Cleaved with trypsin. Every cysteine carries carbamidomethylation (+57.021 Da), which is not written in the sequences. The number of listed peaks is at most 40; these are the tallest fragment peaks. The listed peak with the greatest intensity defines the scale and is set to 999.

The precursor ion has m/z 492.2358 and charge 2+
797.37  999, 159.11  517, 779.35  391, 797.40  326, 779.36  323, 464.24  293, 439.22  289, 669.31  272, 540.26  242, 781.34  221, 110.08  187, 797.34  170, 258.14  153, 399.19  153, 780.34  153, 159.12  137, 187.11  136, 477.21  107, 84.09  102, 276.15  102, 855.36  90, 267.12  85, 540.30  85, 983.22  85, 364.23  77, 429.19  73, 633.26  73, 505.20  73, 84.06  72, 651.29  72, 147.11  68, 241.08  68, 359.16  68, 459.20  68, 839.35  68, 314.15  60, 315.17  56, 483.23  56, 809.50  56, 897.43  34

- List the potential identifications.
  SVQETYEK (99%)

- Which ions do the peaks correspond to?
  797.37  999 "y6", 159.11  517 "a2", 779.35  391 "none", 797.40  326 "none", 779.36  323 "y6-H2O", 464.24  293 "none", 439.22  289 "y3", 669.31  272 "y5", 540.26  242 "y4", 781.34  221 "none", 110.08  187 "none", 797.34  170 "none", 258.14  153 "y2-H2O", 399.19  153 "y6 2+", 780.34  153 "y6-NH3", 159.12  137 "none", 187.11  136 "b2", 477.21  107 "none", 84.09  102 "none", 276.15  102 "y2", 855.36  90 "none", 267.12  85 "none", 540.30  85 "none", 983.22  85 "none", 364.23  77 "none", 429.19  73 "none", 633.26  73 "none", 505.20  73 "none", 84.06  72 "none", 651.29  72 "y5-H2O", 147.11  68 "y1", 241.08  68 "none", 359.16  68 "none", 459.20  68 "none", 839.35  68 "none", 314.15  60 "none", 315.17  56 "none", 483.23  56 "precursor-H2O 2+", 809.50  56 "none", 897.43  34 "none"